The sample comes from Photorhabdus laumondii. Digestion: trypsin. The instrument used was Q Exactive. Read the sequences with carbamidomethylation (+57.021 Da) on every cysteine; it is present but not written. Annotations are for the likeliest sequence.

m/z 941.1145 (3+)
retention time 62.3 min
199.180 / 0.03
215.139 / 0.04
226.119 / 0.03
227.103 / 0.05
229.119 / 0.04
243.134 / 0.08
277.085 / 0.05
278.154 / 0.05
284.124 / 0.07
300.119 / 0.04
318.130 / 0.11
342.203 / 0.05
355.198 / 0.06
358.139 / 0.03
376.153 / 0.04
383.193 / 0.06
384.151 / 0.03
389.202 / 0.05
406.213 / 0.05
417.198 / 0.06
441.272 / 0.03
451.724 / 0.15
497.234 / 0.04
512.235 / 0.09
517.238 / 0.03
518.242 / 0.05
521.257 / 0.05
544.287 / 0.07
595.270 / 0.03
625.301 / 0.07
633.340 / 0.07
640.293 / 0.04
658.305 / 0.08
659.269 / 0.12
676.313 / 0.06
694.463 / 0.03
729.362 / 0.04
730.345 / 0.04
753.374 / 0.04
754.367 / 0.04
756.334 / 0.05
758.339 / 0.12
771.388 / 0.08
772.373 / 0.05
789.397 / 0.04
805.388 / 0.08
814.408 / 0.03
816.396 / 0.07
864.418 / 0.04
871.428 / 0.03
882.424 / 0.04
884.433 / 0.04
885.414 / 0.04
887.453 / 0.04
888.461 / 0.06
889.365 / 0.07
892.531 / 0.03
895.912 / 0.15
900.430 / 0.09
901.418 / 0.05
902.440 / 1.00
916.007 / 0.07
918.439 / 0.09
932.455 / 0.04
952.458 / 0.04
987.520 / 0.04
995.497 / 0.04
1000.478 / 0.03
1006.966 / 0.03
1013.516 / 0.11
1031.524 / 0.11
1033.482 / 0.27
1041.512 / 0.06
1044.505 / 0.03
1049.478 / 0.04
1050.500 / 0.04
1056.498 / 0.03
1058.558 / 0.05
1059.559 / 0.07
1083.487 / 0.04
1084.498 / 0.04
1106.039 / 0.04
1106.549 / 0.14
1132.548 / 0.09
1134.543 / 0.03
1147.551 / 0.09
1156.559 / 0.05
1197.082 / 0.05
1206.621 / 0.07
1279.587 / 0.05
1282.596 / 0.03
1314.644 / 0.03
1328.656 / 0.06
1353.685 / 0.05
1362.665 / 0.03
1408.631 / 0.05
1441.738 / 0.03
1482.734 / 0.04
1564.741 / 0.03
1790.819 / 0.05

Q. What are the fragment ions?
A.
| m/z | ion |
|---|---|
| 902.440 | y8 |
| 1033.482 | y9 |
| 451.724 | y8 2+ |
| 895.912 | y16 2+ |
| 659.269 | int. PEGVEM[Oxidation] |
| 318.130 | b3 |
| 1031.524 | b10 |
| 1013.516 | b10-H2O |
| 918.439 | b9 |
| 512.235 | int. PEGVE |
| 1132.548 | y10 |
| 900.430 | b9-H2O |
| 805.388 | y7 |
| 658.305 | b7-H2O |
| 771.388 | b8-H2O |
| 243.134 | int. IE |
| 633.340 | y5 |
| 625.301 | int. PGDNIQ |
| 284.124 | int. PEG |
| 383.193 | int. PEGV |
| 417.198 | b4 |
| 676.313 | b7 |
| 901.418 | b9-H2O M+1 |
| 1408.631 | y12 |
| 406.213 | y3 |
| 227.103 | int. PE |
| 277.085 | int. EM[Oxidation] |
| 518.242 | b5 |
| 389.202 | a4 |
| 278.154 | y2 |
| 1790.819 | y16 |
| 1279.587 | y11 |
| 300.119 | b3-H2O |
| 640.293 | y11 2+ |
| 376.153 | int. VEM[Oxidation] |
| 789.397 | b8 |
| 215.139 | int. TI |
| 497.234 | int. PGDNI |
| 885.414 | y8-NH3 |
| 884.433 | y8-H2O |
| 229.119 | int. VE |
| 952.458 | y17 2+ |
| 1314.644 | b13 |
| 517.238 | y9 2+ |
| 384.151 | int. PGDN |
| 358.139 | int. VEM[Oxidation]-H2O |

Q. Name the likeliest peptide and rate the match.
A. TTDVTGTIELPEGVEM[Oxidation]VMPGDNIQMK [high, 99%]

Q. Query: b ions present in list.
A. b3, b4, b5, b7, b8, b9, b10 and b13.

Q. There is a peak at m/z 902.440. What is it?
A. For m/z 902.440, the assignment is y8: the last 8 residues (PGDNIQMK), charge 1+.

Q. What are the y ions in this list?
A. y2, y3, y5, y7, y8, y9, y10, y11, y12, y16 and y17.